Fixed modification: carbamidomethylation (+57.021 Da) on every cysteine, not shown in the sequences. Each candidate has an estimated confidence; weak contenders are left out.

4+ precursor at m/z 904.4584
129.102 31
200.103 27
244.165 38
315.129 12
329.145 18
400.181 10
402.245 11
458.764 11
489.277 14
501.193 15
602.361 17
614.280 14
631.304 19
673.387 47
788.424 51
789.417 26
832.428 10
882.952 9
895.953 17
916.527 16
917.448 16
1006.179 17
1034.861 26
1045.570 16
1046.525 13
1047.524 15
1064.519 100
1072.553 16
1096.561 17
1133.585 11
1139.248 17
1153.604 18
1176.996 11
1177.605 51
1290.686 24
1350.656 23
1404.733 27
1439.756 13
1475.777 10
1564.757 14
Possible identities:
1. AQEALSHTEQSKSELSSRLDTLSAEKDALSGAVR, probability 90%
Mods: none; Monoisotopic mass: 3613.8184 Da; From protein: Huntingtin-interacting protein 1-related protein (HIP1R, O75146); Species: Homo sapiens; Stretches of unproven order: A1-Q2, S6-A24, D27-A28, G31-R34
Identified fragments:
200.103 → b2
329.145 → b3
400.181 → b4
402.245 → y4
458.764 → y9²⁺
489.277 → y5
602.361 → y6
788.424 → y8
916.527 → y9
1034.861 → y29³⁺
1045.570 → y10
1072.553 → y30³⁺
1139.248 → y32³⁺

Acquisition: Sample source (organism): Homo sapiens. Sample details: clinical group: histologically normal; time: fetal; material: ovary; extract: basic reversed-phase peptide fractionation; method: basic reversed-phase fractionation, LTQ Orbitrap Elite; fraction: 09. The sample was digested using trypsin. Fragmented by HCD.